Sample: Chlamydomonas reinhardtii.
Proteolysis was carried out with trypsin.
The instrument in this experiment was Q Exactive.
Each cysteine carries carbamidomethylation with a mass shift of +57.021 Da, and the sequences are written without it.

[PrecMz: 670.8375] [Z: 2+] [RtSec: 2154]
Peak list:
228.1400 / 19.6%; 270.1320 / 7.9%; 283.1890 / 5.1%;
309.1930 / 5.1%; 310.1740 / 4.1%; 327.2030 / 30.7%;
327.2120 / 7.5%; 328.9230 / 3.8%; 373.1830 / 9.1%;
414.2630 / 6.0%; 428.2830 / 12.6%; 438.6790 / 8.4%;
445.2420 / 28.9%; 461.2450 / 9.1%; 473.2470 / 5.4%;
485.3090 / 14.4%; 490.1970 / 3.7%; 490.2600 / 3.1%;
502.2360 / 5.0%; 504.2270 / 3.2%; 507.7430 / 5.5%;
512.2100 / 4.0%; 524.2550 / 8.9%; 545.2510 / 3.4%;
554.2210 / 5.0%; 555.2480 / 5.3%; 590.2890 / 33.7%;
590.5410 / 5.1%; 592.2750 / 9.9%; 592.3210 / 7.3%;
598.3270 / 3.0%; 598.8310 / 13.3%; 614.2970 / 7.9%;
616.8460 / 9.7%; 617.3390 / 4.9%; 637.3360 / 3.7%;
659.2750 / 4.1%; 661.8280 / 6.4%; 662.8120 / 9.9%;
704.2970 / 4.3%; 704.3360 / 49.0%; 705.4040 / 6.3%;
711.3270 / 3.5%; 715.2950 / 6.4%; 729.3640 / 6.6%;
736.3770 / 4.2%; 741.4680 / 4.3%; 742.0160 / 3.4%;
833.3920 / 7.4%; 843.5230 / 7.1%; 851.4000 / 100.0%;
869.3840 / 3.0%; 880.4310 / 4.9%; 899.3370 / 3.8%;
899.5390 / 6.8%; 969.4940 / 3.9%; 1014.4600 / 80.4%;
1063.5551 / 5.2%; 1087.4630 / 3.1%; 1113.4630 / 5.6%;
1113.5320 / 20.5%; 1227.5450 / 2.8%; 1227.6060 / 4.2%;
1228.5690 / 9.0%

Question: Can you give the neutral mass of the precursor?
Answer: With 1.00728 as the proton mass, (m/z − 1.00728) × 2 = 1339.660 Da.

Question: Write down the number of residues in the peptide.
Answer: The peptide is 12 residues long.

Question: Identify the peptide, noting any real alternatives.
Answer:
#1 INVYFNEATGGR (99%)

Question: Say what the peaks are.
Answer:
461.2450,y5
590.2890,y6
704.3360,y7
851.4000,y8
1014.4600,y9
507.7430,y9²⁺
1113.5320,y10
614.2970,y11²⁺
327.2030,b3
490.2600,b4
637.3360,b5
880.4310,b7
373.1830,y4-NH3
833.3920,y8-H2O
309.1930,b3-H2O
310.1740,b3-NH3
473.2470,b4-NH3
661.8280,precursor-H2O²⁺
554.2210,int YFNE

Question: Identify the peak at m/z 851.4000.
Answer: That peak, m/z 851.4000, is y8: the last 8 residues (FNEATGGR), charge 1+.

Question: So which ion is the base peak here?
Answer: The ion y8 gives the peak at m/z 851.4000; it corresponds to the last 8 residues (FNEATGGR), charge 1+.

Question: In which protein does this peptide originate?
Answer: Tubulin beta-1/beta-2 chain (TUBB1, P04690), residues 47 to 58.

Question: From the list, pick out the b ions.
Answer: b3, b4, b5 and b7.